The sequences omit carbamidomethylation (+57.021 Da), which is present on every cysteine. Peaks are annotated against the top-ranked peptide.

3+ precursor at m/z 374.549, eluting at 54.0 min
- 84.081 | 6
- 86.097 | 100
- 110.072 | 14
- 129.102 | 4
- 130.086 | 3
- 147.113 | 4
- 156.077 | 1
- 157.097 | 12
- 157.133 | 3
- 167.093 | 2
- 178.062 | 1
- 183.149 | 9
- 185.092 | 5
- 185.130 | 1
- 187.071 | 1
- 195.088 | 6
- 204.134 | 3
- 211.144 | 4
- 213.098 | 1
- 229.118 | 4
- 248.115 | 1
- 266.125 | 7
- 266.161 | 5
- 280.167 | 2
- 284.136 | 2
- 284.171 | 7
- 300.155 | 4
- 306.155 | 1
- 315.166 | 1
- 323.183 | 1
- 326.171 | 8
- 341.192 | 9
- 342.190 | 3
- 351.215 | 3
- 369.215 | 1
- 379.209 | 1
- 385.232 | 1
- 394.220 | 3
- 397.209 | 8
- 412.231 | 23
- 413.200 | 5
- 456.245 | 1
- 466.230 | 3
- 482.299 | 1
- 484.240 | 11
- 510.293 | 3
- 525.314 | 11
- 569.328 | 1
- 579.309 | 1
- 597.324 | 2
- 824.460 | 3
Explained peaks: 147.113 y1; 284.171 y2; 341.192 y3; 412.231 y4; 525.314 y5; 824.460 y8; 185.092 b2; 413.200 b4; 484.240 b5; 597.324 b6; 129.102 y1-H2O; 130.086 y1-NH3; 266.161 y2-H2O; 323.183 y3-H2O; 394.220 y4-H2O; 280.167 b3-H2O; 466.230 b5-H2O; 579.309 b6-H2O; 157.097 a2; 456.245 a5; 569.328 a6; 157.133 int(AL-CO); 167.093 int(GH-CO); 183.149 int(PI-CO); 185.130 int(AL); 187.071 int(DA); 195.088 int(GH); 211.144 int(PI); 229.118 int(ID); 266.125 int(AGH); 300.155 int(IDA); 326.171 int(PID); 379.209 int(LAGH); 397.209 int(PIDA); 510.293 int(PIDAL); 84.081 imm. K-NH3; 86.097 imm. L/I; 110.072 imm. H
Peptide call: SPIDALLAGHK (confident, 99%)
Modifications: none
Chemical formula: C50H84N14O15
Monoisotopic mass: 1120.6241 Da
Intensity explained: 94%
Cleavages seen: 9 of 10
Measured neutral mass: 1120.625 Da
Order not shown by the fragments: S1-P2

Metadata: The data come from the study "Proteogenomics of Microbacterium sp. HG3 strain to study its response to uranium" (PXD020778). The sample originates from Microbacterium sp. Recorded for this sample: strain: HG3. Digestion: trypsin. The measurements were made on Q Exactive HF.